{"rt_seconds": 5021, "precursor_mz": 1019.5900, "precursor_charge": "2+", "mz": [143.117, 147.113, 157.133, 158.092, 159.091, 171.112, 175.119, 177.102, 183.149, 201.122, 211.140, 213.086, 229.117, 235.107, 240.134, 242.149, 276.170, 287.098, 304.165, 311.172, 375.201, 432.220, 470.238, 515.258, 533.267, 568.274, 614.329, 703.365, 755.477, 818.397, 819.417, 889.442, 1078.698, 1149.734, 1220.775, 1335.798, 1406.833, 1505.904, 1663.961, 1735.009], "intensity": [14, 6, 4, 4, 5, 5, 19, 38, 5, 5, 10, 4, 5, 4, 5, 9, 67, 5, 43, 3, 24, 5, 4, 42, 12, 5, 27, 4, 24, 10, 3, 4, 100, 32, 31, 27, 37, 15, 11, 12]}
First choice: [+57.0215]-FVAGTVADAAPILPISAVLR (leaning)
Peak identities:
* 175.119 = y1 +R
* 755.477 = y7
* 1078.698 = y10 +PIL
* 1149.734 = y11 +A
* 1220.775 = y12 +A
* 1335.798 = y13 +D
* 1406.833 = y14 +A
* 1505.904 = y15 +V
* 1663.961 = y17 +GT
* 1735.009 = y18 +A
* 304.165 = b2 +[+57.0215]-FV
* 375.201 = b3 +A
* 432.220 = b4 +G
* 533.267 = b5 +T
* 818.397 = b8 +VAD
* 889.442 = b9 +A
* 158.092 = y1-17
* 515.258 = b5-18
* 614.329 = b6-18
* 177.102 = a1
* 276.170 = a2
* 143.117 = internal VA-28
* 171.112 = internal VA
* 201.122 = internal TV
* 240.134 = internal AAP

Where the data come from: The analysed material came from Phaeodactylum tricornutum. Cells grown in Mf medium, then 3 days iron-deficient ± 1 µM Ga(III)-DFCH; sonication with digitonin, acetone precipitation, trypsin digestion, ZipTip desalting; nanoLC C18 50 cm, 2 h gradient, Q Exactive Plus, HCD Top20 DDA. The sample: material: cells. Proteolysis: trypsin. Which instrument? Q Exactive Plus.